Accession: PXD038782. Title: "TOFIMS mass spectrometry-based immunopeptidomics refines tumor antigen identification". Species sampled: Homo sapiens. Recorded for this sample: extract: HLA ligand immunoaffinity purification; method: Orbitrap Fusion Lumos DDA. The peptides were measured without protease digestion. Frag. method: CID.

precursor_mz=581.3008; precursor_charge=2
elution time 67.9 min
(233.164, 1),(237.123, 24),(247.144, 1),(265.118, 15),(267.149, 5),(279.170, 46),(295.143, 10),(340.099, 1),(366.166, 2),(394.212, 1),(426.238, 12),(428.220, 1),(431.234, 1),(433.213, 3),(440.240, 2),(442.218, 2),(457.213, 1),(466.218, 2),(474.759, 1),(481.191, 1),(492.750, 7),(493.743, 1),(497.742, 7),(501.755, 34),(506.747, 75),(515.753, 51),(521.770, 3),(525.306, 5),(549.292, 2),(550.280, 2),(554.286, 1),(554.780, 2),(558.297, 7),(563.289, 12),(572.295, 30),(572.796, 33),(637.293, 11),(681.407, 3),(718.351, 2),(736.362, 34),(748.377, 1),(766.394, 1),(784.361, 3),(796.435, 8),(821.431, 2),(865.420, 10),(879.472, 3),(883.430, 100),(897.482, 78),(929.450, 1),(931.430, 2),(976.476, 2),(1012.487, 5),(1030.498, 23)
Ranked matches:
  TYTDRVFFL (confident)
PTMs: none | Elemental formula: C56H80N12O15 | Calculated monoisotopic mass: 1160.5866 Da | Precursor error: +0.4 ppm | Explained intensity: 86% | Precursor neutral mass: 1160.587 Da
What each peak is: a2 = 237.123; internal VF = 247.144; b2 = 265.118; internal FF-CO = 267.149; y2 = 279.170; internal FF = 295.143; b3 = 366.166; internal VFF = 394.212; y3 = 426.238; b7-H2O++ = 433.213; y7-H2O++ = 440.240; b7++ = 442.218; b4 = 481.191; b8-H2O++ = 506.747; b8++ = 515.753; y8-H2O++ = 521.770; y4 = 525.306; precursor-H2O++ = 572.295; precursor-H2O++ isotope = 572.796; b5 = 637.293; y5 = 681.407; b6-H2O = 718.351; b6 = 736.362; y6 = 796.435; b7-H2O = 865.420; y7-H2O = 879.472; b7 = 883.430; y7 = 897.482; b8-H2O = 1012.487; b8 = 1030.498